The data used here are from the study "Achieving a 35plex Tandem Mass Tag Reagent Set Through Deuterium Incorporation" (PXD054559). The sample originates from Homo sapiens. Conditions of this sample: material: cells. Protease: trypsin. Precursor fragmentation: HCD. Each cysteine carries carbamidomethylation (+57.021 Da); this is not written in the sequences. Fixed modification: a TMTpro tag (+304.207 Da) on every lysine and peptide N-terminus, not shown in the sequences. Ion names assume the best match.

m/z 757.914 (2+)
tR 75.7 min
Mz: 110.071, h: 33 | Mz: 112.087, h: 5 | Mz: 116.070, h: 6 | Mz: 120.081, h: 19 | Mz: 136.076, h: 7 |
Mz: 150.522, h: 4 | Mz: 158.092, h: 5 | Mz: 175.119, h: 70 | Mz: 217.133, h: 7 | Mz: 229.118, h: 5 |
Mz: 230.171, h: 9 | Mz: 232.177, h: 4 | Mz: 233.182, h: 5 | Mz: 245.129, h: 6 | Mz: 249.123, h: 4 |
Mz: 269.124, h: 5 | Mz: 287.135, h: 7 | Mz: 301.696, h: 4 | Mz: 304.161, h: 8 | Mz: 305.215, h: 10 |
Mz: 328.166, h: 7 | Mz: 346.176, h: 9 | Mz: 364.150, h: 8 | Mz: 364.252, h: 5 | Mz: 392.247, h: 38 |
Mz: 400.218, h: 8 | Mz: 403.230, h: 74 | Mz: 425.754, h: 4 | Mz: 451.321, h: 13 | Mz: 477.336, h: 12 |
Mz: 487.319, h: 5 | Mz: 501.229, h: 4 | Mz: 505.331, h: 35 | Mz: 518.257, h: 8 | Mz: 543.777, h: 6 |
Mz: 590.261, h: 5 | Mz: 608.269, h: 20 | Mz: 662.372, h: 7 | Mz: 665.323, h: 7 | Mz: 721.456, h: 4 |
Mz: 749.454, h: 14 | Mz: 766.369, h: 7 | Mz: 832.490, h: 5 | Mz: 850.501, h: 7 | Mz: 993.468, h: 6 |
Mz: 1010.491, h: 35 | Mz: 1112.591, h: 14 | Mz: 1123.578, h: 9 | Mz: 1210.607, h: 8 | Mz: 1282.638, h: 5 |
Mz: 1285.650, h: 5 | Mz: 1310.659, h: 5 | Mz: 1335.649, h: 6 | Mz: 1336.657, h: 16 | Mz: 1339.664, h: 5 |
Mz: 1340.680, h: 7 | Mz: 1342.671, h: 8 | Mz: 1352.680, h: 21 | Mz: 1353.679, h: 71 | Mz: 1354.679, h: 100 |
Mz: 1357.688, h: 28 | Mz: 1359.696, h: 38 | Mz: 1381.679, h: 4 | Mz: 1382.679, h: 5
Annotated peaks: y3 403.230, y1 175.119, b1 392.247, b2 505.331, y8 1010.491, int. PFTFD 608.269, Imm-F 120.081, b7 1112.591, b4 749.454, a2 477.336, whole tag 305.215, int. PFT 346.176, y9 1123.578, y2 304.161, int. TFD 364.150, y4 518.257, y2-NH3 287.135, y6 766.369, b5 850.501, int. PFT-H2O 328.166, int. PF-CO 217.133, y5 665.323, int. PF 245.129, y8-NH3 993.468, a1 364.252, b2-H2O 487.319, b5-H2O 832.490, y1-NH3 158.092, Imm-R-NH3 112.087, int. VE 229.118, y4-NH3 501.229, a4 721.456, int. FT 249.123
Best match: SLPFTFDVER, 99%
PTMs: only the fixed ones
Taxon: Homo sapiens